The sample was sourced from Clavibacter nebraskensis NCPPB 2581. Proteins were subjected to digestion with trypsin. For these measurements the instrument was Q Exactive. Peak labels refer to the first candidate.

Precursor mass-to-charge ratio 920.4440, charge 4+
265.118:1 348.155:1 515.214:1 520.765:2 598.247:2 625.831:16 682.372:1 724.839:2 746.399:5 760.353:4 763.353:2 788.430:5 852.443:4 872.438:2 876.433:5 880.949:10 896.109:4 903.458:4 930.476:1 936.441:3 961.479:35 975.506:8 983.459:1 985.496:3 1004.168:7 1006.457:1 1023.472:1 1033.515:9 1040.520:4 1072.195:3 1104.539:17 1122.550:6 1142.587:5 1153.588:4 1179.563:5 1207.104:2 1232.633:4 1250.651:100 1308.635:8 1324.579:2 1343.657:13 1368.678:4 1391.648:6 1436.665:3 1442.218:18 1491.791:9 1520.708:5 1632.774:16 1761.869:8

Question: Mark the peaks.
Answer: y10 1250.651, y27+++ 961.479, y10++ 625.831, y25++ 1343.657, y16++ 880.949, y13 1491.791, y29+++ 1004.168, y21++ 1142.587, y13++ 746.399, y6 788.430, y8 1040.520, y10-H2O 1232.633, y15++ 852.443, y25+++ 896.109, y7 903.458, y9 1153.588, y22++ 1207.104, internal PLHDHY 763.353, y8++ 520.765, y24+++ 872.438, b3-H2O 348.155, y11++ 682.372, y17++ 930.476, b2 265.118

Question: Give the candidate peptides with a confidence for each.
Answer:
1. YTTTDSGAPVASDEHSLSVGPDGAIPLHDHYLVEK [secure, 99%]

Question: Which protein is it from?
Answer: Catalase (katA, A0AAI8ZGQ4), residues 6 to 40.